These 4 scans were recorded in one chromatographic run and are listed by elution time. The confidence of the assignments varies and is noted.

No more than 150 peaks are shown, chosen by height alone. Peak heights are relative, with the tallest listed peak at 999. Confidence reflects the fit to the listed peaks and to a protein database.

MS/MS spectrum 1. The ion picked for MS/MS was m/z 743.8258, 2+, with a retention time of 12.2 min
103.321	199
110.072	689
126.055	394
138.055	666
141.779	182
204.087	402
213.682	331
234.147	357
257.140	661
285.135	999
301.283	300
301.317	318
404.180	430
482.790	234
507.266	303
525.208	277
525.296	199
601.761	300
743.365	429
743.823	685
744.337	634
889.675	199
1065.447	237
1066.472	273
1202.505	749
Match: HFHEANEDC[+57.0215]ISK
ID confidence: very likely
Annotation:
m/z 110.07: immonium H
m/z 234.15: y2
m/z 257.14: a2
m/z 285.14: b2
m/z 404.18: b3-H2O
m/z 507.27: y4
m/z 601.76: y10 2+
m/z 743.82: parent 2+
m/z 1065.45: y9
m/z 1202.51: y10

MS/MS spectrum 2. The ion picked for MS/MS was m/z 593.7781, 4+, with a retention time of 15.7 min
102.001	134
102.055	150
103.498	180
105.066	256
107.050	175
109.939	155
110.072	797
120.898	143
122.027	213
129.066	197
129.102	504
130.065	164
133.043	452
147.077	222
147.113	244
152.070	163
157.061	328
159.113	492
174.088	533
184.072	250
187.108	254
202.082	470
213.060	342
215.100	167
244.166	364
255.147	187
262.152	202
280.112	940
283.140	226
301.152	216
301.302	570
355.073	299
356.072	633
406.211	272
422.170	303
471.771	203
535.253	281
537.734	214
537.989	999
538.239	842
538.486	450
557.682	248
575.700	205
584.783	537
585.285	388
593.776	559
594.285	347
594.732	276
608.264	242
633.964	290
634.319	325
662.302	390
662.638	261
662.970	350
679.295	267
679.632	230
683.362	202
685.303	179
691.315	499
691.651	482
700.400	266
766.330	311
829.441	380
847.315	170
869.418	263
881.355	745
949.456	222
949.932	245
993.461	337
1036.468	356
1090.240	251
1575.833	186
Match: NSVSSC[+57.0215]DQEHQSALEEAKQPK
ID confidence: near certain
Annotation:
m/z 102.06: immonium E
m/z 110.07: immonium H
m/z 129.10: y1-H2O
m/z 133.04: immonium C(cam)
m/z 147.11: y1
m/z 174.09: a2
m/z 184.07: b2-H2O
m/z 202.08: b2
m/z 244.17: y2
m/z 283.14: b3-H2O
m/z 301.15: b3
m/z 406.21: y7-H2O 2+
m/z 471.77: y8 2+
m/z 593.78: parent 4+
m/z 662.30: y17 3+
m/z 662.64: y17 3+ isotope
m/z 662.97: y17 3+ 2nd isotope
m/z 683.36: y12 2+
m/z 691.32: y18 3+
m/z 691.65: y18 3+ isotope
m/z 700.40: y6
m/z 829.44: y7
m/z 869.42: y15 2+
m/z 949.46: y16 2+
m/z 1036.47: y18 2+

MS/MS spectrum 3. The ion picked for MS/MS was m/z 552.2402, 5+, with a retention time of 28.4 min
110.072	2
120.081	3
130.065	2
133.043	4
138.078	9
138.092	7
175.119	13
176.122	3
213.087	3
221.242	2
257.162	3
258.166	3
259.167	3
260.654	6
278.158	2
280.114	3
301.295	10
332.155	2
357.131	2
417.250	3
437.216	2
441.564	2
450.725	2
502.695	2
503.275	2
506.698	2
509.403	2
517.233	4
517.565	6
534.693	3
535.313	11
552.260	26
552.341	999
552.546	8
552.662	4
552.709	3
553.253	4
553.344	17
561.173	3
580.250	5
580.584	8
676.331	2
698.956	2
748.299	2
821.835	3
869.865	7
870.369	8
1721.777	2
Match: AQRFC[+57.0215]PDGSPSEC[+57.0215]HEHADC[+57.0215]VLER
ID confidence: toss-up
Annotation:
m/z 110.07: immonium H
m/z 120.08: immonium F
m/z 133.04: immonium C(cam)
m/z 175.12: y1
m/z 176.12: y1 isotope
m/z 332.16: b5 2+
m/z 417.25: y3
m/z 503.28: b4
m/z 580.25: y14 3+
m/z 580.58: y14 3+ isotope
m/z 698.96: y18 3+
m/z 869.87: y14 2+
m/z 870.37: y14 2+ isotope

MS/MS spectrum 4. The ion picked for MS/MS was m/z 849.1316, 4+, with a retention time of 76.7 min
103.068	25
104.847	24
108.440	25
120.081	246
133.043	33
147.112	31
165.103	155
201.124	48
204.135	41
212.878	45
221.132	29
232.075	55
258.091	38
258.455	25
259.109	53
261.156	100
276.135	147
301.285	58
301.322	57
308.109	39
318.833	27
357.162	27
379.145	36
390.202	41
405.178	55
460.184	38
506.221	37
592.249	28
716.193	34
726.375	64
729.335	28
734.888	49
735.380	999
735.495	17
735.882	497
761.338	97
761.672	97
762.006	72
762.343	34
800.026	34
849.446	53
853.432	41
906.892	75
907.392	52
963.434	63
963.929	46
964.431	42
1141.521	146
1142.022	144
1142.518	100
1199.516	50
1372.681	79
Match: FQETFC[+57.0215]ALDPC[+57.0215]VLGTHQC[+57.0215]QHVC[+57.0215]ISDGEGK
ID confidence: very likely
Annotation:
m/z 120.08: immonium F
m/z 133.04: immonium C(cam)
m/z 147.11: y1
m/z 204.14: y2
m/z 259.11: b2-NH3
m/z 276.14: b2
m/z 357.16: int. PC[+57.0215]V
m/z 379.15: int. FC[+57.0215]A
m/z 390.20: y4
m/z 405.18: b3
m/z 460.18: int. C[+57.0215]ALD
m/z 506.22: b4
m/z 592.25: y6
m/z 761.34: y20 3+
m/z 761.67: y20 3+ isotope
m/z 762.01: y20 3+ 2nd isotope
m/z 762.34: y20 3+ 3rd isotope
m/z 906.89: y16 2+
m/z 907.39: y16 2+ isotope
m/z 963.43: y17 2+
m/z 963.93: y17 2+ isotope
m/z 964.43: y17 2+ 2nd isotope
m/z 1141.52: y20 2+
m/z 1142.02: y20 2+ isotope
m/z 1142.52: y20 2+ 2nd isotope

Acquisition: Taxonomy: Homo sapiens. Recorded for this sample: material: articular cartilage; clinical group: normal (Collins grade 0-1); treatment: no treatment; time: 21 days culture; medium: low-glucose phenol red-free DMEM. Cleavage enzyme: trypsin. Acquisition: HCD on Q Exactive HF-X.